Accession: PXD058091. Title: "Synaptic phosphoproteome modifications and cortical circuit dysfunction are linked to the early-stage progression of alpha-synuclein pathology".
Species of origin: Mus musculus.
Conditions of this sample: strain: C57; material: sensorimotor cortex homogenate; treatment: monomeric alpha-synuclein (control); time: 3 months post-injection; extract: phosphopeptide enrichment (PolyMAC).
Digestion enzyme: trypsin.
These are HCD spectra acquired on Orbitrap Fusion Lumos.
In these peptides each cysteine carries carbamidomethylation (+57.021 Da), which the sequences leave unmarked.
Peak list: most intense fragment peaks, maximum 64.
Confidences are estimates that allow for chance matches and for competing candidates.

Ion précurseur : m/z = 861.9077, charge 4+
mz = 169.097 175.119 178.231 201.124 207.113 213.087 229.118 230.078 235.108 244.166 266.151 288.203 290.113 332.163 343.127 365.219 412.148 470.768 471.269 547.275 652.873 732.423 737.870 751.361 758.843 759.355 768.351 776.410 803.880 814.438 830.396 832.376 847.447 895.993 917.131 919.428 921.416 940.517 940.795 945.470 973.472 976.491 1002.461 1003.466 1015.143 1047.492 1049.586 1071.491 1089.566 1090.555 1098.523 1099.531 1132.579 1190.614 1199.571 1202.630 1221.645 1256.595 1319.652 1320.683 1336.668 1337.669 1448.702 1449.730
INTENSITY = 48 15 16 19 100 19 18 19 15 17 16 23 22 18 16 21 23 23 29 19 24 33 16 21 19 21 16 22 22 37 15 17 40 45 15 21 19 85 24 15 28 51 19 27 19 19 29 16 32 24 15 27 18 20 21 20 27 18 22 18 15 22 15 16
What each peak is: 201.12: y2-NH3, 207.11: a2, 235.11: b2, 332.16: b3, 547.28: y5, 776.41: y7, 830.40: y15-NH3++, 847.45: y8, 976.49: y9, 1089.57: y10, 1190.61: y11, 1319.65: y12, 1448.70: y13
Assignment: SFPAYYTSHVQEEQTEVEETIEATKAEEAK - strong
Mods: none
Chemical formula: C150H226N36O57
Monoisotopic mass: 3443.5893 Da
Share of listed intensity explained: 25%
Cleavages seen: 10 of 29
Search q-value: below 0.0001
Protein: Neurofilament light polypeptide (Nefl, P08551)
Position in protein: 439-468
Observed mass: 3443.602 Da
Order not fixed by the main ion series: S1-F2, A4-V17, T24-K25, A26-K30